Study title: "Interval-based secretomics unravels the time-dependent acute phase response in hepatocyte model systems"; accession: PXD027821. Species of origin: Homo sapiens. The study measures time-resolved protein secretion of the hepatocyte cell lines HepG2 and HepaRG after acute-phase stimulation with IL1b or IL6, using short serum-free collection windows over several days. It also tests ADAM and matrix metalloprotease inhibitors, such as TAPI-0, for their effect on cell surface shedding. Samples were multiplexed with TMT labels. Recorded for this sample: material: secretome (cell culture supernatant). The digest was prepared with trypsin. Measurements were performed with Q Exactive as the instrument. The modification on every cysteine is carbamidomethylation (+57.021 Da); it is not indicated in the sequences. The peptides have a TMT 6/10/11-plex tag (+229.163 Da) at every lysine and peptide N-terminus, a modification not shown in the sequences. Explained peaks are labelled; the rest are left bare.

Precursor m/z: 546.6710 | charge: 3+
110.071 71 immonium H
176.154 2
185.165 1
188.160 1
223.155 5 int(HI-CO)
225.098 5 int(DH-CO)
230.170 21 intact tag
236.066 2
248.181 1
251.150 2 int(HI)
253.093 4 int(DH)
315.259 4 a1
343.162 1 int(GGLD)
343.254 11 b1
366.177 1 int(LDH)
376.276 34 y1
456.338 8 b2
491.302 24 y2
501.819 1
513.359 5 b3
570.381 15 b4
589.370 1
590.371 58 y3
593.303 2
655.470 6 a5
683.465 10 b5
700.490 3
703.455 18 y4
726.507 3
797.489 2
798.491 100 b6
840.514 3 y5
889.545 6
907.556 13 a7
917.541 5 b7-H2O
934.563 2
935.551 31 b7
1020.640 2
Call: LLGGLDHIVDK
How sure: 0.99
Close rivals: -
Mods: only the fixed ones
Theoretical neutral mass: 1636.9918 Da
Precursor mass error: -0.4 ppm
Bond coverage: 10 of 10
Protein match: Wings apart-like protein homolog (WAPL, Q7Z5K2)
Organism: Homo sapiens
Order taken from the database: none